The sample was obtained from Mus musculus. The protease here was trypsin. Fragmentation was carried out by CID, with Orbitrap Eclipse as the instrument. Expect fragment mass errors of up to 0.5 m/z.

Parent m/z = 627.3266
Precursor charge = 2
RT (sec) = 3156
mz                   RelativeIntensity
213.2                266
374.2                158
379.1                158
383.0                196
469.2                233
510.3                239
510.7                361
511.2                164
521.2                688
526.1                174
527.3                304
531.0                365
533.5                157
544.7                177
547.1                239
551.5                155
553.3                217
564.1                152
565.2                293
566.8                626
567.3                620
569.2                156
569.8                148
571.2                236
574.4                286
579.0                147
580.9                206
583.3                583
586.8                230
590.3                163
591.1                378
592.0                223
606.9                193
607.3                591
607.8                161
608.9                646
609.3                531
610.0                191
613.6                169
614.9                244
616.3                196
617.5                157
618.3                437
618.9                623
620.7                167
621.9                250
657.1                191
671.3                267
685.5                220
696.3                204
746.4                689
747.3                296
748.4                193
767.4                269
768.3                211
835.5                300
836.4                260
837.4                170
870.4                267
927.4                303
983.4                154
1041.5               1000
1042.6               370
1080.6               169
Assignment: LVNGCALNFFR (99%)
PTMs: none | Elemental formula: C57H88N16O14S | Precursor mass error: -0.0 ppm | Matched intensity: 28% | Bond coverage: 7 of 10 | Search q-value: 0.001 | Protein match: NADH dehydrogenase [ubiquinone] 1 alpha subcomplex subunit 8 (Ndufa8, Q9DCJ5) | Order taken from the database: L1-V2, F9-R11
Assignments: 469.2 y3+ +FFR | 583.3 y4+ +N | 696.3 y5+ +L | 767.4 y6+ +A | 870.4 y7+ +C | 927.4 y8+ +G | 1041.5 y9+ +N | 521.2 y9++ | 213.2 b2+ +LV | 671.3 b7+ | 565.2 y4-H2O+ | 618.3 p-H2O++ | 1042.6 y9+ M+1